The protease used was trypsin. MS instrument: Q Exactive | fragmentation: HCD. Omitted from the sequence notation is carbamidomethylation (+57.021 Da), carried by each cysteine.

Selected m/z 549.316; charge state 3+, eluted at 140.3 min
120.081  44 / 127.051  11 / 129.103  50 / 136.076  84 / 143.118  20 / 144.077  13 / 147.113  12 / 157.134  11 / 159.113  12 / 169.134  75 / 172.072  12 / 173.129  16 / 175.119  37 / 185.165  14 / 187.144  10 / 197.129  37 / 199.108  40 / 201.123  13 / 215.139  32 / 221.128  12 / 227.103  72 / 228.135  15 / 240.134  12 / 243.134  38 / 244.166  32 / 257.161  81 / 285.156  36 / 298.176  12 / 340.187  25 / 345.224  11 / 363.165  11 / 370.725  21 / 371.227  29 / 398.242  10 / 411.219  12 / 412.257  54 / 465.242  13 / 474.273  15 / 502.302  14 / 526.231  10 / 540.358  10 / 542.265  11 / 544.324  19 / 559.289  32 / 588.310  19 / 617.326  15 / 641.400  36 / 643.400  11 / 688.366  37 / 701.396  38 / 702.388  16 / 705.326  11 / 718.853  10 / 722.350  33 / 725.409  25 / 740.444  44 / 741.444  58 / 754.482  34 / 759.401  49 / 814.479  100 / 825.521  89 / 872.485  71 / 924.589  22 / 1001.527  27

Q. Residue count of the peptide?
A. It has 15 residues.

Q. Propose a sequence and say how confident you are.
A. PVTFNYVALTKPAPK
Reliability: very high

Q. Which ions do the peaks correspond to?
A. y1 = 147.113 | y2 = 244.166 | y4 = 412.257 | y6 = 641.400 | y7 = 754.482 | y8 = 825.521 | y9 = 924.589 | y10++ = 544.324 | y13++ = 725.409 | b2 = 197.129 | b3 = 298.176 | b5 = 559.289 | b6 = 722.350 | y1-H2O = 129.103 | b5-NH3 = 542.265 | b6-NH3 = 705.326 | a2 = 169.134 | int. TFN = 363.165 | int. TKPA = 398.242 | int. TFNY = 526.231 | imm F = 120.081 | imm Y = 136.076

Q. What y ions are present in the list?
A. y1, y2, y4, y6, y7, y8, y9, y10 and y13.